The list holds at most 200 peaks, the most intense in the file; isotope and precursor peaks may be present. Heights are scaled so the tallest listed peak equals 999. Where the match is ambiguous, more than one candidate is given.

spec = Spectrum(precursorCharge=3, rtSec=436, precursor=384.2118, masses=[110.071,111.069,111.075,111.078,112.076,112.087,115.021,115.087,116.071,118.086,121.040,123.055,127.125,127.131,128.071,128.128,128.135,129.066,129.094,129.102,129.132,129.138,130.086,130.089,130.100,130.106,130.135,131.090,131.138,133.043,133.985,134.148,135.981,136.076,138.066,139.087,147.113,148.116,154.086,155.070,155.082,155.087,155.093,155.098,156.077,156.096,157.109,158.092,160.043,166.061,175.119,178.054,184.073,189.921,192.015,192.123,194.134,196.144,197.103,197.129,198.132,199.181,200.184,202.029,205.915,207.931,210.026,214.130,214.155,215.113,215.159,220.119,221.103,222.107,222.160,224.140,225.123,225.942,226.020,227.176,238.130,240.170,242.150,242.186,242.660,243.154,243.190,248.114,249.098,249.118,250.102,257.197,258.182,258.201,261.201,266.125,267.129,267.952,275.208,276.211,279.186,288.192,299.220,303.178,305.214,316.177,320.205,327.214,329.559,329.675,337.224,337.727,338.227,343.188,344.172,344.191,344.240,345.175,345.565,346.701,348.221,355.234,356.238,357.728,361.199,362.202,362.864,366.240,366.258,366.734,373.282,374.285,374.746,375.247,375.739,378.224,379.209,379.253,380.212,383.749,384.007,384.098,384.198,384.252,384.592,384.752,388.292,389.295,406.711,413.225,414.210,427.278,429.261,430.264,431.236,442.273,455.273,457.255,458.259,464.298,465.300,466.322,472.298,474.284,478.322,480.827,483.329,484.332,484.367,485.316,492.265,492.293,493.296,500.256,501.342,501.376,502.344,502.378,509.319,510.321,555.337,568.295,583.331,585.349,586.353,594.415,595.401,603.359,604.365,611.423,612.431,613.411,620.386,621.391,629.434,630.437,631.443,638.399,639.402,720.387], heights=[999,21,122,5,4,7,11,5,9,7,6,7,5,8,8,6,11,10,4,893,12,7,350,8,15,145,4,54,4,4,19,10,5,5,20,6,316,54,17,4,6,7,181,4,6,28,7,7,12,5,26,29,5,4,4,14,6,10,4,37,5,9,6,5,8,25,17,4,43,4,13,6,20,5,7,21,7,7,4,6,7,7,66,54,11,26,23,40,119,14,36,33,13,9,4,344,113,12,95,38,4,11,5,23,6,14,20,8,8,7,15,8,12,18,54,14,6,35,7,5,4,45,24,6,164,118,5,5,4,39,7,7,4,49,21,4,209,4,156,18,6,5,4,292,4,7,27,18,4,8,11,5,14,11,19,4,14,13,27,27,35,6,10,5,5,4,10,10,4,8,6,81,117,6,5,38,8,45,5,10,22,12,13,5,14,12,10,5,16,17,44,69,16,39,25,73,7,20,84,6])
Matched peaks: y_1 +R at 175.119, y_3 +AG at 303.178, y_4 +Q at 431.236, y_5 +H at 568.295, b_2 +RG at 214.130, b_3 +L at 327.214, b_4 +Q at 455.273, b_5 +Q at 583.331, b_6 +H at 720.387, y_1-H2O at 157.109, y_1-NH3 at 158.092, y_2-NH3 at 215.113, y_4-H2O at 413.225, y_4-NH3 at 414.210, b_2-NH3 at 197.103, a_3 at 299.220, a_4 at 427.278, a_5 at 555.337, imm. H at 110.071, imm. R-NH3 at 112.087, reporter ion at 127.125, reporter ion at 127.131, reporter ion at 128.128, reporter ion at 128.135, reporter ion at 129.132, reporter ion at 129.138, reporter ion at 130.135, reporter ion at 131.138, reporter ion at 134.148, imm. H isotope at 111.075
Suggested sequence: RGLQQHQAGR - likely, 65%; or something unlisted - unlikely, 35%
Neutral mass: 1149.614 Da

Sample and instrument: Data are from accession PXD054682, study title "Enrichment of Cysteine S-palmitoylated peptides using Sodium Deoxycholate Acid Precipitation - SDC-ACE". Species listed for the study: Acyrthosiphon pisum and Mus musculus. The sample: material: tissue membrane protein fraction (pooled TMT mix of six tissues); tmt channels: kidney, heart, brain, liver, brown adipose tissue, white adipose tissue (2 replicates each), tissue mixture; extract: SDC-ACE enriched de-palmitoylated peptides; method: TMTpro labelling, high pH RP fractionation, Orbitrap Exploris 480, HCD; fraction: high pH fraction 05. Digestion: trypsin. Dissociation method: HCD.